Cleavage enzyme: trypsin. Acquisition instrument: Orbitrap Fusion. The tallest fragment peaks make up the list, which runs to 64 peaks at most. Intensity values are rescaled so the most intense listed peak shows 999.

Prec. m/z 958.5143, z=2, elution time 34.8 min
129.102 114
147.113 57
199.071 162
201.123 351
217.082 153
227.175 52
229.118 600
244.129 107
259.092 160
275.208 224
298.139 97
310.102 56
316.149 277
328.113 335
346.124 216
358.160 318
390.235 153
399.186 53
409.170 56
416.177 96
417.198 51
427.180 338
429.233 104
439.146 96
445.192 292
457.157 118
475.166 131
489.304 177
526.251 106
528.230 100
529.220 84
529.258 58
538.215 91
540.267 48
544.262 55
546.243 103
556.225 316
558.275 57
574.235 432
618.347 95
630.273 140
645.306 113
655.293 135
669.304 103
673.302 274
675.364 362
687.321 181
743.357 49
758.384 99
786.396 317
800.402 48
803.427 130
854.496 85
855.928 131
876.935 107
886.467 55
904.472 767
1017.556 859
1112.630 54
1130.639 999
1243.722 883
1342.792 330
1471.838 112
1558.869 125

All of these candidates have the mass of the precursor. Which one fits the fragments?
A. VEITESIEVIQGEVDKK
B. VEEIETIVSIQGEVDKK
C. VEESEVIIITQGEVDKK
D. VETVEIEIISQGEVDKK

Answer: C
In terms of matched b and y ions, the counts are 8 for A, 10 for B, 19 for C and 11 for D.

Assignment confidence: 0.99
Peak assignments:
  147.113 y1
  275.208 y2
  390.235 y3
  489.304 y4
  618.347 y5
  675.364 y6
  803.427 y7
  904.472 y8
  1017.556 y9
  1130.639 y10
  1243.722 y11
  1342.792 y12
  1471.838 y13
  1558.869 y14
  229.118 b2
  358.160 b3
  445.192 b4
  574.235 b5
  673.302 b6
  129.102 y1-H2O
  886.467 y8-H2O
  1112.630 y10-H2O
  427.180 b4-H2O
  556.225 b5-H2O
  655.293 b6-H2O
  201.123 a2
  417.198 a4
  546.243 a5
  645.306 a6
  199.071 internal-ES-H2O
  217.082 internal-ES
  227.175 internal-II
  244.129 internal-DK
  259.092 internal-EE
  298.139 internal-SEV-H2O
  316.149 internal-SEV
  328.113 internal-EES-H2O
  346.124 internal-EES
  416.177 internal-TQGE
  429.233 internal-SEVI
  475.166 internal-EESE